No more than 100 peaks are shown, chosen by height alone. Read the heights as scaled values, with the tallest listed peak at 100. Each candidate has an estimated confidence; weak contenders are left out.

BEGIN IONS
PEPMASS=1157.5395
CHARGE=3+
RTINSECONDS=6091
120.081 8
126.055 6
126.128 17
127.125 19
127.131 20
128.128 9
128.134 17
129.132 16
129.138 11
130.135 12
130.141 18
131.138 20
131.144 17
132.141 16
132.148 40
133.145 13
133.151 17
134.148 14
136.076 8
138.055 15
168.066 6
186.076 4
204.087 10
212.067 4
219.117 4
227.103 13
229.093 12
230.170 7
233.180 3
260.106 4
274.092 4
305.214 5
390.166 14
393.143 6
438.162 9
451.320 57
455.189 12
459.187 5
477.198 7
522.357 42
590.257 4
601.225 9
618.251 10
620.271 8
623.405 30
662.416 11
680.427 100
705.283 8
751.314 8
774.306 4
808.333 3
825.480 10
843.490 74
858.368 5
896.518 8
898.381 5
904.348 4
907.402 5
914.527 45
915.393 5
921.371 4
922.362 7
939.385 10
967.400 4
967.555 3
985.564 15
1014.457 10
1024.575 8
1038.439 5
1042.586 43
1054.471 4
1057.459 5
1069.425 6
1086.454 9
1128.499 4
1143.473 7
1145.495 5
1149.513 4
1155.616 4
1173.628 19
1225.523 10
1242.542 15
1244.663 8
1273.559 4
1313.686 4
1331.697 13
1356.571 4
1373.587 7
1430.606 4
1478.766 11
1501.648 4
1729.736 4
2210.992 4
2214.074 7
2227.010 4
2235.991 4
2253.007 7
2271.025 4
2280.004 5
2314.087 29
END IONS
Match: NNPEYSSFFGVMGASSAM(ox)VFSAMGAAYGTAK(tmtpro) (99%)
PTMs: oxidation on M18 and a TMTpro tag on K31; Formula: C147[13C]7H229N35[15N]2O48S3; Monoisotopic mass: 3469.5953 Da; Precursor error: +0.4 ppm; Explained intensity: 82%; Bonds covered: 23 of 30; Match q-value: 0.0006; Protein match: V-type proton ATPase 16 kDa proteolipid subunit c (Atp6v0c, P63081); Neutral mass: 3469.597 Da; Residues whose order the peaks leave open: P3-E4, S7-F8, S15-V19
Ion assignments: y4 680.427 | y5 843.490 | y1 451.320 | y6 914.527 | y8 1042.586 | y2 522.357 | tag reporter 132.148 | y3 623.405 | tag reporter 127.131 | tag reporter 131.138 | tag reporter 127.125 | y9 1173.628 | tag reporter 130.141 | tag reporter 131.144 | tag reporter 133.151 | tag reporter 126.128 | tag reporter 128.134 | tag reporter 132.141 | tag reporter 129.132 | y7 985.564 | b11 1242.542 | PEY internal 390.166 | tag reporter 134.148 | y11 1331.697 | tag reporter 133.145 | PE internal 227.103 | b4 455.189 | b2 229.093 | tag reporter 130.135 | y4-H2O 662.416 | tag reporter 129.138 | y12 1478.766 | y5-H2O 825.480 | b8 939.385 | b11-NH3 1225.523 | b5 618.251 | b9 1086.454 | tag reporter 128.128 | b4-NH3 438.162 | b5-NH3 601.225 | imm(F) 120.081 | imm(Y) 136.076 | y6-H2O 896.518 | y10 1244.663 | b6 705.283 | y8-H2O 1024.575 | b10 1143.473 | b12 1373.587 | PEYS internal 477.198 | b8-NH3 922.362 | b9-NH3 1069.425 | SSAM(ox) internal 393.143 | cleaved tag 305.214 | b13 1430.606 | b14 1501.648 | b7-H2O 774.306 | b8-H2O 921.371 | y11-H2O 1313.686 | MGA internal 260.106 | b2-NH3 212.067 | y9-H2O 1155.616 | a5 590.257 | y7-H2O 967.555

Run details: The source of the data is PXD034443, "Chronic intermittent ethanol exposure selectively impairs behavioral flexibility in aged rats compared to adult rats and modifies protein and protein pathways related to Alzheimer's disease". The sample is from Rattus norvegicus. The sample: material: hippocampus; time: young adult (8 weeks old at start); tmt mix: ethanol gavage and water gavage rats; fraction: 14. Proteins were proteolysed with trypsin. Acquisition was done on Q Exactive HF.